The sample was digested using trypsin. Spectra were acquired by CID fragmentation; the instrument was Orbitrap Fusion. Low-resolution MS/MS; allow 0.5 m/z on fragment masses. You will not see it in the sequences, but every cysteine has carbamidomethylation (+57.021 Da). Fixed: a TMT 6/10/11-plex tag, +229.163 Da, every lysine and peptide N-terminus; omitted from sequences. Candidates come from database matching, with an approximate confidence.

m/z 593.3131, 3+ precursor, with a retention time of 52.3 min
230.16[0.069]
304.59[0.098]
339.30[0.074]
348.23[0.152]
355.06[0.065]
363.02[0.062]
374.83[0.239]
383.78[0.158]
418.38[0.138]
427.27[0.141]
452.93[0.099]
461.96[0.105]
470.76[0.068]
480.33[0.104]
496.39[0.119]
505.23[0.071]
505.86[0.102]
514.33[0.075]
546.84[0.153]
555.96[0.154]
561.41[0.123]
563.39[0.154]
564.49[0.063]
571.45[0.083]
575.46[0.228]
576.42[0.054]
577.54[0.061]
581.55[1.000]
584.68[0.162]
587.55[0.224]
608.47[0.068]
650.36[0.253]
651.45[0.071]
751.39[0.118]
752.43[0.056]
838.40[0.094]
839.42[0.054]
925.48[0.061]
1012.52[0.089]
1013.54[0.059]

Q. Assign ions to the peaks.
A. 563.39 (y5); 650.36 (y6 +S); 751.39 (y7 +T); 838.40 (y8 +S); 925.48 (y9 +S); 1012.52 (y10 +S); 480.33 (b2 +LH); 304.59 (b3(2+) +Q); 348.23 (b4(2+) +S); 383.78 (b5(2+) +A); 427.27 (b6(2+) +S); 470.76 (b7(2+) +S); 514.33 (b8(2+) +S); 461.96 (b7-H2O(2+)); 505.23 (b8-H2O(2+)); 555.96 (b9-H2O(2+)); 587.55 (p-H2O(3+)); 564.49 (y5 isotope); 651.45 (y6 isotope); 752.43 (y7 isotope); 839.42 (y8 isotope); 1013.54 (y10 isotope)

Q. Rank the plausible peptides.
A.
- LHQSASSSTSSLSTR	confident, 99%

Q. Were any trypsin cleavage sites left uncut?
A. The peptide contains none.

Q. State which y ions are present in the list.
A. y5, y6, y7, y8, y9 and y10.